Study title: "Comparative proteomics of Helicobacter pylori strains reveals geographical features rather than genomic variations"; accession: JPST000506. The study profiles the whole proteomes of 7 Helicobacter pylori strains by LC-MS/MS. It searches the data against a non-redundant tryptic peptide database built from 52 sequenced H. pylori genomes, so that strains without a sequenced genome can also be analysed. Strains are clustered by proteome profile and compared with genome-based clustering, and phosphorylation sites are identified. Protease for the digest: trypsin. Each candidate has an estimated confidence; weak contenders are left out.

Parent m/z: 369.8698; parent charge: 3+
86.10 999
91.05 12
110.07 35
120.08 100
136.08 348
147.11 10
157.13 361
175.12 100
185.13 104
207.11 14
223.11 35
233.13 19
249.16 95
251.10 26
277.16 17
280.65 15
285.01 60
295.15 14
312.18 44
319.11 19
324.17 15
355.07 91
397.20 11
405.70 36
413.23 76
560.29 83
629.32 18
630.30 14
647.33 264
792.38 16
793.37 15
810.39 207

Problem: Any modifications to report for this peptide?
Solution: The answer is no.

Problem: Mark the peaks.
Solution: 175.12 = y1 +R, 312.18 = y2 +H, 413.23 = y3 +T, 207.11 = y3++, 560.29 = y4 +F, 280.65 = y4++, 647.33 = y5 +S, 324.17 = y5++, 810.39 = y6 +Y, 405.70 = y6++, 185.13 = b2 +IA, 295.15 = y2-NH3, 629.32 = y5-H2O, 630.30 = y5-NH3, 792.38 = y6-H2O, 793.37 = y6-NH3, 157.13 = a2, 223.11 = YS-CO internal, 249.16 = IY-CO internal, 251.10 = YS internal, 277.16 = IY internal, 86.10 = imm(L/I), 110.07 = imm(H), 120.08 = imm(F), 136.08 = imm(Y)

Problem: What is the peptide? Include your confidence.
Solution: IAIYSFTHR
Estimated confidence: 0.99
Other candidates: none in contention

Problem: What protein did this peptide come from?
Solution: phospholipase D (AM496_02630, A0ABD4B6I4, Helicobacter pylori), residues 54 to 62; number of other genes with the same peptide: 23.

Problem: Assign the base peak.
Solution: m/z 86.10 is assigned as imm(L/I), that is, the immonium ion of leucine or isoleucine.

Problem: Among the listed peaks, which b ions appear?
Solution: b2.